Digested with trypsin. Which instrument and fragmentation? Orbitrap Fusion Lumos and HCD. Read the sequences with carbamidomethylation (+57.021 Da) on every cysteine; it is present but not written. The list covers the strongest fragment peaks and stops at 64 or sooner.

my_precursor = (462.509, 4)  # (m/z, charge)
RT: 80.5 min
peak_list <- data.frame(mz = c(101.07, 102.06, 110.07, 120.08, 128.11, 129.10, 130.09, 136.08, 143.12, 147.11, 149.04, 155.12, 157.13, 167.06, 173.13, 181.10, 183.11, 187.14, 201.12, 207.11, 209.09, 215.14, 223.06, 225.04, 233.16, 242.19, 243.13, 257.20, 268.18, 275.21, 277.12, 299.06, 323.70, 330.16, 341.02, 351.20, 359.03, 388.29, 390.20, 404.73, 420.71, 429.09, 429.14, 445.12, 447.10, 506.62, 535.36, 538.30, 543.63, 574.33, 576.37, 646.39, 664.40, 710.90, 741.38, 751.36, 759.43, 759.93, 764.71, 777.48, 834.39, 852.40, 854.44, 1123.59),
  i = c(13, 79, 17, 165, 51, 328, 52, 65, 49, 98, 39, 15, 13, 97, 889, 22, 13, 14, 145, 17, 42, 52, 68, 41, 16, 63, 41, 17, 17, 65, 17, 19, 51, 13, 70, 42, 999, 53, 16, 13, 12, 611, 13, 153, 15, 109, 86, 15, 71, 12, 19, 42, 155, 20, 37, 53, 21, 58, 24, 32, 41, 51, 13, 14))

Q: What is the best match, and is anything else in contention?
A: SIEPGLKEDTLEFLKK
Assignment confidence: very strong, 99%

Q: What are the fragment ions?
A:
* 147.11 = y1
* 275.21 = y2
* 388.29 = y3
* 535.36 = y4
* 268.18 = y4(2+)
* 664.40 = y5
* 777.48 = y6
* 710.90 = y12(2+)
* 759.43 = y13(2+)
* 506.62 = y13(3+)
* 201.12 = b2
* 330.16 = b3
* 129.10 = y1-H2O
* 130.09 = y1-NH3
* 257.20 = y2-H2O
* 646.39 = y5-H2O
* 323.70 = y5-H2O(2+)
* 183.11 = b2-H2O
* 173.13 = a2
* 390.20 = internal-LEF
* 102.06 = imm(E)
* 120.08 = imm(F)

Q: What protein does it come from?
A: Condensin complex subunit 1 (Ncapd2, Q8K2Z4), residues 72 to 87.

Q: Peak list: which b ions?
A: b2 and b3.